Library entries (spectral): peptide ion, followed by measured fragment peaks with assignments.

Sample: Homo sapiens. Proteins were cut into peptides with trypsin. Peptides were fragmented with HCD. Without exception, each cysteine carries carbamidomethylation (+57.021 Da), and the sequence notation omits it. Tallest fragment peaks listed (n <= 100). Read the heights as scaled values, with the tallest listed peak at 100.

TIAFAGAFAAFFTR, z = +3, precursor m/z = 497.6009
1058.549 10 (y(10))
987.513 11 (y(9))
859.452 16 (y(7))
832.444 6 (b(9)-H2O)
779.414 12 (b(8))
761.403 10 (b(8)-H2O)
712.382 44 (y(6))
641.345 79 (y(5))
636.320 5
632.344 22 (b(7))
614.334 25 (b(7)-H2O)
570.307 79 (y(4))
565.284 4
561.305 6 (b(6))
543.297 8 (b(6)-H2O)
501.250 6
486.276 4 (b(5)-H2O)
479.298 11
463.316 12
461.330 6
461.280 4
445.302 5
443.319 4
439.277 16
425.730 6
423.237 57 (y(3))
421.264 8
418.211 9
390.212 9
381.231 6
373.190 4
347.174 8 (internal-AFAG)
341.197 6
323.189 5
321.172 4 (y(5) 2+)
301.165 4
295.192 4
290.152 8 (internal-AFA)
285.657 12 (y(4) 2+)
276.168 12 (y(2))
276.137 4 (internal-FAG)
267.159 9
253.145 5
251.166 5
237.149 5
227.128 4
225.113 4
221.155 4
219.115 23 (internal-AF)
215.141 25 (b(2))
211.134 8
209.118 5
197.118 8
195.139 8
195.103 11
193.124 7
191.120 26 (internal-AF-CO)
187.145 76 (a(2))
183.103 8
181.124 16
181.086 4
179.144 4
179.108 11
177.129 6
175.122 6 (y(1))
171.103 5
169.087 16
167.108 7
165.092 6
163.113 6
161.133 4
159.118 6
157.087 8
155.108 11
153.092 11
151.113 5
151.076 4
149.133 5
149.097 5
147.118 4
143.083 4 (internal-AA)
141.092 14
139.113 10
139.076 13
137.097 21
135.118 5
133.102 4
129.056 5
127.077 4
125.097 8
125.061 5
123.118 9
123.081 77
121.102 16
120.082 100 (F immonium)
119.087 7
115.076 10
113.061 14
111.081 11
111.045 7
Estimated probability: 99%

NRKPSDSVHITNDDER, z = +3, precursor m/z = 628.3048
1055.270 2
1021.504 4
999.445 16 (y(8))
993.532 50
884.456 34 (b(8))
862.386 69 (y(7))
856.464 21 (a(8))
806.885 3 (y(14) 2+)
790.875 36 (b(14) 2+ iso1)
790.749 3
790.373 34 (b(14) 2+)
785.384 11 (b(7))
783.390 8
781.864 11 (b(14)-NH3 2+)
781.368 3 (b(14)-H2O 2+)
768.376 2
767.388 2
749.303 85 (y(6))
732.856 4 (b(13) 2+)
698.355 25 (b(6))
696.296 2
682.344 14
681.330 2 (b(6)-NH3)
675.849 3
648.251 18 (y(5))
638.362 2
622.631 23 (parent-NH3 3+)
622.301 12 (parent-H2O 3+)
620.842 17
620.345 10
618.326 4 (b(11) 2+)
593.274 9 (y(10) 2+)
567.804 34 (b(10) 2+)
553.804 17
534.216 3 (y(4))
511.261 94 (b(9) 2+)
502.752 10 (b(9)-NH3 2+)
500.226 40 (y(8) 2+)
499.829 2
497.263 63
488.754 8
488.260 3
470.747 2
461.787 2
442.731 4 (b(8) 2+)
428.736 11
419.187 9 (y(3))
418.875 2
399.247 2 (b(3))
395.702 2
393.701 2
314.908 2
306.163 2
304.160 100 (y(2))
286.150 3 (y(2)-H2O)
271.151 7 (b(2))
254.125 2 (b(2)-NH3)
251.149 9 (internal-HI)
248.147 21
247.164 29
230.138 3
223.155 11 (internal-HI-CO)
199.523 2
175.119 20 (y(1))
158.091 2 (y(1)-NH3)
146.777 2
142.775 2
137.116 23
121.575 2
110.071 51 (H immonium)
Estimated probability: 99%